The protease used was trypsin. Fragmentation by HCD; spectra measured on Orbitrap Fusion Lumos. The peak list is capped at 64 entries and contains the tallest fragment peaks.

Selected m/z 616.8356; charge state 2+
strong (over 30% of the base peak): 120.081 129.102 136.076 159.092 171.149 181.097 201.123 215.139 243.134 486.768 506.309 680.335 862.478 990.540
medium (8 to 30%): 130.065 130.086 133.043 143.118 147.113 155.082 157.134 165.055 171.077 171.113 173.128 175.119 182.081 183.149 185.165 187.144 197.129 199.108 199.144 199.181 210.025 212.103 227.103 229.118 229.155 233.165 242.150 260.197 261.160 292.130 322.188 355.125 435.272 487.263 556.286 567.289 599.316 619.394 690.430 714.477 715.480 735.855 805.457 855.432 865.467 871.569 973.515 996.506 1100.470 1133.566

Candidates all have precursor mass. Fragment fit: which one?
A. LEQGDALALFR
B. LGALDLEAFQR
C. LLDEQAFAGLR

A, i.e. LEQGDALALFR. b and y ions matched in the spectrum: 10 for A, 3 for B and 1 for C.

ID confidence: 99%
Matched peaks:
Imm-F: 120.081
y1: 175.119
a2: 215.139
b2: 243.134
y2: 322.188
y3: 435.272
y9-H2O 2+: 486.768
y9-NH3 2+: 487.263
y4: 506.309
y5: 619.394
y6: 690.430
y7: 805.457
y8: 862.478
y9-NH3: 973.515
y9: 990.540